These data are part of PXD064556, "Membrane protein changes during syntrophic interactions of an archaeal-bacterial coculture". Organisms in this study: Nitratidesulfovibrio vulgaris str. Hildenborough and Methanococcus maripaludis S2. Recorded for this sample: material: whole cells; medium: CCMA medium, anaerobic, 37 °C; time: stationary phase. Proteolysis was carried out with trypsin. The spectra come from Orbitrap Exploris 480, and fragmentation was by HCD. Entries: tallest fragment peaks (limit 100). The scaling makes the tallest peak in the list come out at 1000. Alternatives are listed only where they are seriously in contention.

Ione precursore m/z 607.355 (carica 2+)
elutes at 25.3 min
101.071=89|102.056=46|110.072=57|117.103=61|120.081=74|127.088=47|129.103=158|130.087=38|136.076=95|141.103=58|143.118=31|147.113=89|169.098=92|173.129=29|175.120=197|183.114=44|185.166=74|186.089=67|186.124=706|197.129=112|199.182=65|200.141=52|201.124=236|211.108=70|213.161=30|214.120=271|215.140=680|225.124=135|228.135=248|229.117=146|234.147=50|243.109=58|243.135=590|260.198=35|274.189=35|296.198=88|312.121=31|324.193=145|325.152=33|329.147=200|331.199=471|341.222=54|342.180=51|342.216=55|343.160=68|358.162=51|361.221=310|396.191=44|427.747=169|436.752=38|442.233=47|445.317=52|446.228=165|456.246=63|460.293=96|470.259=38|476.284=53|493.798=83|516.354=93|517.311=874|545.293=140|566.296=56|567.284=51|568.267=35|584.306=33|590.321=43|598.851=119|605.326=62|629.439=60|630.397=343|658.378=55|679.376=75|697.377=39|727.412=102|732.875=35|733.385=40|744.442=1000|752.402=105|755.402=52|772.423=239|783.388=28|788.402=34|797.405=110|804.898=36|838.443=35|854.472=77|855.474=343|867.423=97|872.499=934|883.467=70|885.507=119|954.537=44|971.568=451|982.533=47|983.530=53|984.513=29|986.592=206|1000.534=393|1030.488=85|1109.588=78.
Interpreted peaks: 175.120 y1 +R; 274.189 y2 +V; 361.221 y3 +S; 460.293 y4 +V; 517.311 y5 +G; 630.397 y6 +L; 744.442 y7 +N; 872.499 y8 +Q; 436.752 y8 2+; 971.568 y9 +V; 243.135 b2 +EL; 470.259 b4 +VQ; 584.306 b5 +N; 727.412 y7-NH3; 855.474 y8-NH3; 427.747 y8-H2O 2+; 954.537 y9-NH3; 225.124 b2-H2O; 324.193 b3-H2O; 566.296 b5-H2O; 567.284 b5-NH3; 679.376 b6-H2O; 102.056 a1; 215.140 a2; 185.166 internal-LV-CO; 200.141 internal-VQ-CO; 213.161 internal-LV; 228.135 internal-VQ; 243.109 internal-QN; 341.222 internal-LVQ; 342.180 internal-VQN; 101.071 Imm-Q
Hits:
- ELVQNLGVSVR [confident]
Cleavages seen: 9 of 10; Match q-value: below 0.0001; Source protein: Arginine N-succinyltransferase, beta subunit, putative (DVU_1592, Q72BP2); Order taken from the database: E1-L2